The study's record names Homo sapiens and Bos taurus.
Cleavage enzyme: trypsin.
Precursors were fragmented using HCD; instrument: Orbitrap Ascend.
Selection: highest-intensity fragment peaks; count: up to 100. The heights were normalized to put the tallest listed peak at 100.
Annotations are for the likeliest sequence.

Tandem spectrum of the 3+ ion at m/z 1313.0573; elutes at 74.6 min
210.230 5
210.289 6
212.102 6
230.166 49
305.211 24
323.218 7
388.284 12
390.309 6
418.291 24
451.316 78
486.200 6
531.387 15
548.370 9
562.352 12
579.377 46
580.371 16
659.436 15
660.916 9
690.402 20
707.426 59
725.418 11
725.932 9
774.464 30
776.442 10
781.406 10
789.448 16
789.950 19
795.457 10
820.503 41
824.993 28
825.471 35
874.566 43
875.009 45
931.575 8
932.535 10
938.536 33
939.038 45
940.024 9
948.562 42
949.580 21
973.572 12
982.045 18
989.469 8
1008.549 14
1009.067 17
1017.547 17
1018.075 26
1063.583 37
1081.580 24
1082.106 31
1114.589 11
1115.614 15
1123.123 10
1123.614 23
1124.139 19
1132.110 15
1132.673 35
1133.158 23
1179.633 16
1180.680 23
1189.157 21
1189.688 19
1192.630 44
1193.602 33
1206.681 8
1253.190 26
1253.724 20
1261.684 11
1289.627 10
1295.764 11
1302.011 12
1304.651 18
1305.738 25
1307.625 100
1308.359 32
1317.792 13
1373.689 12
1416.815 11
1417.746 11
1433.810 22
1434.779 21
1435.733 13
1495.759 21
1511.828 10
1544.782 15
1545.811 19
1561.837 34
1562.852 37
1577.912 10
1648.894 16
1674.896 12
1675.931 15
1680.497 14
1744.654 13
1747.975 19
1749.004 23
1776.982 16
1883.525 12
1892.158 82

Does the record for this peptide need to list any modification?
The answer is yes: a TMTpro tag on the N-terminus, a TMTpro tag on K5 and a TMTpro tag on K26.

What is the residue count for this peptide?
It has 26 residues.

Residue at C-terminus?
Residue: lysine (K).

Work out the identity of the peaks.
- 451.316: y1 +K[+304.2071]
- 579.377: y2 +Q
- 707.426: y3 +Q
- 820.503: y4 +L
- 948.562: y5 +Q
- 1063.583: y6 +D
- 1192.630: y7 +E
- 1305.738: y8 +L
- 1433.810: y9 +Q
- 1561.837: y10 +Q
- 1674.896: y11 +I
- 418.291: b1 +[+304.2071]-L
- 531.387: b2 +L
- 659.436: b3 +Q
- 774.464: b4 +D
- 660.916: b6^2 +K[+304.2071]N
- 725.418: b7^2 +E
- 1577.912: b8 +Q
- 789.448: b8^2
- 824.993: b9^2 +A
- 1747.975: b10 +V
- 938.536: b11^2 +Q
- 982.045: b12^2 +S
- 1081.580: b14^2 +AQ
- 1132.110: b15^2 +T
- 562.352: y2-NH3
- 690.402: y3-NH3
- 1544.782: y10-NH3
- 1008.549: b13-H2O^2
- 1009.067: b13-NH3^2
- 1123.123: b15-H2O^2
- 1123.614: b15-NH3^2
- 390.309: a1
- 305.211: intact tag
- 789.950: b8^2 M+1
- 939.038: b11^2 M+1
- 1562.852: y10 M+1

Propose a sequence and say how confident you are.
[+304.2071]-LLQDK[+304.2071]NEQAVQSAQTIQQLEDQLQQK[+304.2071] [high]

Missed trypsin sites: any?
Uncut after K5; total 1.

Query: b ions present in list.
b1, b2, b3, b4, b6, b7, b8, b9, b10, b11, b12, b14 and b15.